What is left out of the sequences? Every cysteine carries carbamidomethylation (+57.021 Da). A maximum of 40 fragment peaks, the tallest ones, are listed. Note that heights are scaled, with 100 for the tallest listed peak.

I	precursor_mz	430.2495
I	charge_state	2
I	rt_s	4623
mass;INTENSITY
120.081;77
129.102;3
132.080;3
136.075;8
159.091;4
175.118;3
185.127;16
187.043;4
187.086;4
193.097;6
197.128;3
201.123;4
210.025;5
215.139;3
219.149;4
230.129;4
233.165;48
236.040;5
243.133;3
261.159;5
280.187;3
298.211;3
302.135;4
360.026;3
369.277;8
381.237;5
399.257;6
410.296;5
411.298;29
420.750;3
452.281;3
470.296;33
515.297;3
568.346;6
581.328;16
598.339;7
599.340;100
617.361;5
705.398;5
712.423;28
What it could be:
1. FLEATLR(+10.01) | firm
Theoretical neutral mass: 858.4839 Da
Intensity explained: 72%
Bond coverage: 6 of 6
Measured neutral mass: 858.484 Da
Order not fixed by the main ion series: none
Fragment annotation: 185.127 is y1 | 298.211 is y2 | 399.257 is y3 | 470.296 is y4 | 599.340 is y5 | 712.423 is y6 | 261.159 is b2 | 452.281 is y4-H2O | 581.328 is y5-H2O | 233.165 is a2 | 197.128 is internal TL-H2O | 215.139 is internal TL | 243.133 is internal LE | 302.135 is internal EAT | 120.081 is Imm-F

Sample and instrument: Sampled organism(s): Homo sapiens. Conditions of this sample: strain: HEK293T; material: cells; extract: FLAG pull-down of PP7-tagged RNA. Proteins were subjected to digestion with trypsin. How were the spectra acquired? On Orbitrap Fusion, using HCD.